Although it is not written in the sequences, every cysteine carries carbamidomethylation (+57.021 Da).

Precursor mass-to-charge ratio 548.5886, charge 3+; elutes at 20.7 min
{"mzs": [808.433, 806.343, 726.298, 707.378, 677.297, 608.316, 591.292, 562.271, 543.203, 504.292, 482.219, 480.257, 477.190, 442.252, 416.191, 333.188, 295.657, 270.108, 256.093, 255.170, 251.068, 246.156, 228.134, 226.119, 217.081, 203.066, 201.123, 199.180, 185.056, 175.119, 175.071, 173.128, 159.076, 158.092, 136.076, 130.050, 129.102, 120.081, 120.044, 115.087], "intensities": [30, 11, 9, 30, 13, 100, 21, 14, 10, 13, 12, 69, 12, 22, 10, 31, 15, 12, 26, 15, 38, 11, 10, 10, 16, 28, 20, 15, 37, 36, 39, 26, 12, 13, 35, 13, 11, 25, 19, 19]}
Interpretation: DSAGTESSTTVQFSAR [0.99]
Modified residues: none | Elemental formula: C66H106N20O29 | Intensity explained: 67% | Bonds covered: 8 of 15 | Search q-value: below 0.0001 | Protein match: Peptidase, M36 (Fungalysin) family (MXAN_3564, Q1D6G9) | Location: 1731-1746
Marked peaks:
- y1, 175.119
- y2, 246.156
- y3, 333.188
- y4, 480.257
- y5, 608.316
- y6, 707.378
- y7, 808.433
- b2, 203.066
- y1-NH3, 158.092
- y5-NH3, 591.292
- y5-H2O^2+, 295.657
- b2-H2O, 185.056
- b3-H2O, 256.093
- b6-H2O, 543.203
- a2, 175.071
- int(SA), 159.076
- int(TV-CO), 173.128
- int(TV), 201.123
- int(ES), 217.081
- int(VQ), 228.134
- Imm-F, 120.081

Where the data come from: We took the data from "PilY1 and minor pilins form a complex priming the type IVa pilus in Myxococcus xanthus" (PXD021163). The material is from Myxococcus xanthus DK 1622. Experimental condition: strain: DK1622 derivative. Proteins were proteolysed with trypsin. The instrument was Q Exactive.